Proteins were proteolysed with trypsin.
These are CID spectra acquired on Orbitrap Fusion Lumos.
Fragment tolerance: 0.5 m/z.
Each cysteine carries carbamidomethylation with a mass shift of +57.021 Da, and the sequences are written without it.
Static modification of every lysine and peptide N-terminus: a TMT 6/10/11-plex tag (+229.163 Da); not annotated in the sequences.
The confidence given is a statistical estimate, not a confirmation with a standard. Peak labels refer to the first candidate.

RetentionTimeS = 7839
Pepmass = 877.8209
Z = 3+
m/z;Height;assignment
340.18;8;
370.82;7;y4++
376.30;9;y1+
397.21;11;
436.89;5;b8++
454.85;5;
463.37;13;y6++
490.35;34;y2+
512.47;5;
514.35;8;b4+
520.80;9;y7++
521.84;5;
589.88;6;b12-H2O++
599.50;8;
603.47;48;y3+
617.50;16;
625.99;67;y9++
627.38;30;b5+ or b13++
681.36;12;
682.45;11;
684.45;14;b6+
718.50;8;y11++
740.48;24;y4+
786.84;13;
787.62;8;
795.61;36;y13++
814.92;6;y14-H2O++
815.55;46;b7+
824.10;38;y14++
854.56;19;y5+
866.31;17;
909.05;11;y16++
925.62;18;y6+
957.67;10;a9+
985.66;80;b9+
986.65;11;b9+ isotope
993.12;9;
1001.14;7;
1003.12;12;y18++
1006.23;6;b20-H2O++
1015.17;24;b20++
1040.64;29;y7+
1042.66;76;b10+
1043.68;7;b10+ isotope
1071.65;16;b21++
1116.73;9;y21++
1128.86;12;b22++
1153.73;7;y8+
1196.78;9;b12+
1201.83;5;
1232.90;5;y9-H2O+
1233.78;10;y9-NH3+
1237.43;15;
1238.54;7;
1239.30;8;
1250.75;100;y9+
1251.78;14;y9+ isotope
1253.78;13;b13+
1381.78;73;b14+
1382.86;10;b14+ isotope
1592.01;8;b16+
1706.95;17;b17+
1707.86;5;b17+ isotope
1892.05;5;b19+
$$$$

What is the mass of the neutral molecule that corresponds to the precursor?
The m/z less the proton mass (1.00728), all multiplied by 3, is 2630.441 Da.

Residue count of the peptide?
23 residues long.

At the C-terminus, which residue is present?
Lysine, K.

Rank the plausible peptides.
GLGGIGMGLGPGGQPIDANHLNK [99%]